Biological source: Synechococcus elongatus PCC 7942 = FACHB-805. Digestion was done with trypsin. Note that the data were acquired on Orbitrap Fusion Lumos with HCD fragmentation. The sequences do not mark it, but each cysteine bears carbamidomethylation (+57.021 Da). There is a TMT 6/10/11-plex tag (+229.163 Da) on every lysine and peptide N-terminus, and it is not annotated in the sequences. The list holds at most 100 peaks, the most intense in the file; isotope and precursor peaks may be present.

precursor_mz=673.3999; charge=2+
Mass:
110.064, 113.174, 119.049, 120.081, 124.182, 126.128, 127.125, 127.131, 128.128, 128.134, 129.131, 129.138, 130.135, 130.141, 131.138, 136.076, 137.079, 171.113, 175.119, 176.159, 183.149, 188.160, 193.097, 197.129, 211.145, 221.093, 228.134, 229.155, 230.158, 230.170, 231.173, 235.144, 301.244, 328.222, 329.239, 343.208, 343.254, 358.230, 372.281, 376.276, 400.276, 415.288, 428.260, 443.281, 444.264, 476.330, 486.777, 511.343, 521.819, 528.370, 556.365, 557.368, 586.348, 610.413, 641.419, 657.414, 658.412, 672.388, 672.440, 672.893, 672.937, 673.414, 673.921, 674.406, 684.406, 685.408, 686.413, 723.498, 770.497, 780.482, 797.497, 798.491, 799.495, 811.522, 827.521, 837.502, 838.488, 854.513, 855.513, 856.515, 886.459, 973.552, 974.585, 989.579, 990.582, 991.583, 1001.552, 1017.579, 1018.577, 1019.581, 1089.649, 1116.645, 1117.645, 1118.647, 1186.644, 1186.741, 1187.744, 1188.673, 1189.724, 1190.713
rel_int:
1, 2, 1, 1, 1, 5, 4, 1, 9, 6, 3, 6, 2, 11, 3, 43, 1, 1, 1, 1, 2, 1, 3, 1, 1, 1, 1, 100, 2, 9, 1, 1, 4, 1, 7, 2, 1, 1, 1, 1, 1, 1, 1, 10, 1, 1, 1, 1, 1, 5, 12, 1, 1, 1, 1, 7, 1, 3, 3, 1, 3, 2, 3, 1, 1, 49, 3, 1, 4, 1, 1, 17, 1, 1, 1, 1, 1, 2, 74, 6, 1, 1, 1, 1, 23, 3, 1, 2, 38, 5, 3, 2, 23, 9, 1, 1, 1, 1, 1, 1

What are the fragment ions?
229.155 y2
855.513 b6
685.408 b4
136.076 imm(Y)
1018.577 b7
990.582 a7
1117.645 b8
798.491 b5
556.365 b3
130.141 reporter
443.281 b2
1118.647 b8 iso1
128.128 reporter
230.170 cleaved tag
329.239 b1
657.414 a4
128.134 reporter
856.515 b6 iso1
129.138 reporter
1019.581 b7 iso1
528.370 a3
126.128 reporter
770.497 a5
301.244 a1
127.125 reporter
129.131 reporter
193.097 internal GY-CO
991.583 a7 iso1
131.138 reporter
686.413 b4 iso1
1089.649 a8
230.158 y2 iso1
130.135 reporter
328.222 y3
197.129 internal VP
228.134 internal NL
799.495 b5 iso1
838.488 b6-NH3
127.131 reporter
827.521 a6
171.113 internal IG
415.288 a2
780.482 b5-H2O
557.368 b3 iso1
837.502 b6-H2O
137.079 imm(Y) iso1
221.093 internal GY
231.173 cleaved tag iso1
658.412 a4 iso1
1001.552 b7-NH3
211.145 y2-H2O

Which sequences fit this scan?
1) VNLEIGYVPL (very strong)

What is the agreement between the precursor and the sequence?
We calculate m/z 673.4001, so the error is -0.3 ppm.